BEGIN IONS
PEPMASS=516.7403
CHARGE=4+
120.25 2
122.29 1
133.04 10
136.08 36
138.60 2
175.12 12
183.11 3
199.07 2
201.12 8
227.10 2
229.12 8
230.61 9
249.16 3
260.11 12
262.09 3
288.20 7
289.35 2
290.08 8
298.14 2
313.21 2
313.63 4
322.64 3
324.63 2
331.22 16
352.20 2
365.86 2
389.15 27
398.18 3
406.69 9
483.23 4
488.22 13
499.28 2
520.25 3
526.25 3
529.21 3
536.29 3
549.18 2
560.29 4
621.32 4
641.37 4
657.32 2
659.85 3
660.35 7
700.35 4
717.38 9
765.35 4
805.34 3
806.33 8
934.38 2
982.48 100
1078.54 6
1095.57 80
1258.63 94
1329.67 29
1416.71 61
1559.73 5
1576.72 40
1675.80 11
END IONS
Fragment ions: 982.48 [y8] | 1258.63 [y10] | 1095.57 [y9] | 1416.71 [y12] | 1576.72 [y13] | 136.08 [Imm-Y] | 1329.67 [y11] | 389.15 [b3] | 331.22 [y2] | 488.22 [b4] | 260.11 [b2] | 175.12 [y1] | 1675.80 [y14] | 133.04 [Imm-C(cam)] | 406.69 [y6^2+] | 290.08 [internal-C[Carbamidomethyl]E] | 201.12 [internal-EV-CO] | 229.12 [internal-EV] | 1078.54 [y9-NH3] | 560.29 [y4] | 483.23 [y8-NH3^2+] | 526.25 [y13^3+] | 398.18 [y6-NH3^2+] | 262.09 [internal-C[Carbamidomethyl]E-CO] | 365.86 [y9^3+] | 313.21 [y2-H2O] | 549.18 [internal-C[Carbamidomethyl]EVC[Carbamidomethyl]]
Proposed sequence: VC[Carbamidomethyl]EVC[Carbamidomethyl]SAYLGIHDNDRR
P(correct): 99%
Mods: carbamidomethylation on C2 and carbamidomethylation on C5 | Molecular formula: C84H134N28O29S2 | Cleavages seen: 12 of 16 | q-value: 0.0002 | Order not shown by the fragments: V1-C2, G10-I11, H12-D13, N14-D15

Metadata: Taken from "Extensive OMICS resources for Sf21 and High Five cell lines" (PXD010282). Species listed for the study: Spodoptera frugiperda and Trichoplusia ni. Conditions of this sample: strain: High Five; material: cells; extract: tryptic peptides, high pH reversed-phase prefractionated; method: MaxQuant Andromeda peak list, HCD FTMS. Proteolysis: trypsin. Charge deconvolution was applied to those fragments whose charge was readable.